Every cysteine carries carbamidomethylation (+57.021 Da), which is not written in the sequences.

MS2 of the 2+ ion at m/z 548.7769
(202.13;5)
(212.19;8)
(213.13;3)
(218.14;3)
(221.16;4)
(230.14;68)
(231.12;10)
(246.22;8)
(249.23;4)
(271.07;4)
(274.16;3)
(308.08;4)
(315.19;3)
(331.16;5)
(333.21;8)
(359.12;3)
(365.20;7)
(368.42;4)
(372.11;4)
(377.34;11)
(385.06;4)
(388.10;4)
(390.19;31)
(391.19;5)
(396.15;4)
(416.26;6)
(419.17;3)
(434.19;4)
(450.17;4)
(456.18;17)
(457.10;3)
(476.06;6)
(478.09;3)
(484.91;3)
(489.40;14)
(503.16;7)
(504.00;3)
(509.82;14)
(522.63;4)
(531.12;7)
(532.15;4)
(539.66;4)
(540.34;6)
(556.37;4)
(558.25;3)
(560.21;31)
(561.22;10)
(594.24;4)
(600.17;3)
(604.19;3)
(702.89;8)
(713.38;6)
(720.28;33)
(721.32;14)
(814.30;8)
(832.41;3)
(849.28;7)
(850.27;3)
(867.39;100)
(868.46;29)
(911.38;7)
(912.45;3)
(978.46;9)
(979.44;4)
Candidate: TQFCGIGSVK
Reliability: 99%
Formula: C47H77N13O15S; Monoisotopic mass: 1095.5383 Da; Precursor error: +0.9 ppm; Order taken from the database: T1-Q2, V9-K10
Peaks accounted for: 867.39 [y(8)], 230.14 [b(2)], 720.28 [y(7)], 560.21 [y(6)], 390.19 [y(4)], 868.46 [y(8) 13C], 721.32 [y(7) 13C], 489.40 [y(9)-H2O²⁺], 377.34 [b(3)], 561.22 [y(6) 13C], 978.46 [y(9)-NH3], 246.22 [y(2)], 212.19 [b(2)-H2O], 333.21 [y(3)], 503.16 [y(5)], 202.13 [a(2)], 391.19 [y(4) 13C], 979.44 [y(9)-NH3 13C], 594.24 [b(5)], 372.11 [y(4)-H2O], 315.19 [y(3)-H2O], 504.00 [y(5) 13C], 359.12 [b(3)-H2O]

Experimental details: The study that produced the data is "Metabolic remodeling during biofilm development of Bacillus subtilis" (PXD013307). The biological material was derived from Bacillus subtilis subsp. subtilis NCIB 3610 = ATCC 6051 = DSM 10. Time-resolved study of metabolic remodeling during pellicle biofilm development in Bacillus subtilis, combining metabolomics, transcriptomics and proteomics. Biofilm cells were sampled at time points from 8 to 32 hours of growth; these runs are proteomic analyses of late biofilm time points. Sample details: strain: NCIB 3610; material: pellicle biofilm cells; time: 32 h. The sample was digested using trypsin. Precursors were fragmented using HCD. Low-resolution MS/MS; allow 0.5 m/z on fragment masses.